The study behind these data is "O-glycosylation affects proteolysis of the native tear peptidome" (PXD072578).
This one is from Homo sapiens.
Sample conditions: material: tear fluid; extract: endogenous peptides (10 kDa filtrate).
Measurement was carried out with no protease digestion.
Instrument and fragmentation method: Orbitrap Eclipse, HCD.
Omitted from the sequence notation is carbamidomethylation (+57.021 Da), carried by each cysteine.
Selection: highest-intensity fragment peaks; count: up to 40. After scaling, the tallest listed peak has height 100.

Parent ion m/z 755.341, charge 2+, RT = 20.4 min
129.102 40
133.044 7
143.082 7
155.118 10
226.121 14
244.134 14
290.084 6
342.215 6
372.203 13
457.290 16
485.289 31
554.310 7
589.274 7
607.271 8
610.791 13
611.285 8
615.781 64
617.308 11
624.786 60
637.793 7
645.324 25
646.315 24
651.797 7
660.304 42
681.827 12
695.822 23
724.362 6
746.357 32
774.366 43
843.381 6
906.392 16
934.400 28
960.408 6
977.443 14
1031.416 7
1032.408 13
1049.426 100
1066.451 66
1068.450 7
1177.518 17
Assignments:
mz,ion
372.203,b3
485.289,b4
645.324,b5
774.366,b6
934.400,b7
1049.426,b8
1177.518,b9
624.786,b10²⁺
660.304,b11²⁺
695.822,b12²⁺
244.134,y3-H2O
1031.416,b8-H2O
1032.408,b8-NH3
615.781,b10-H2O²⁺
651.797,b11-NH3²⁺
143.082,internal-AA
290.084,internal-CE
342.215,internal-KAAA
133.044,imm C(cam)
Candidate: RSQLCECDKAAAT
Confidence in the match: 0.99
Competing matches: n/a
Chemical formula: C58H100N20O23S2; Calculated monoisotopic mass: 1508.6712 Da; Cleavages seen: 10 of 12; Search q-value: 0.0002; Source protein: Phospholipase A2, membrane associated (PLA2G2A, P14555); Residues: 104-116; Order not fixed by the main ion series: R1-Q3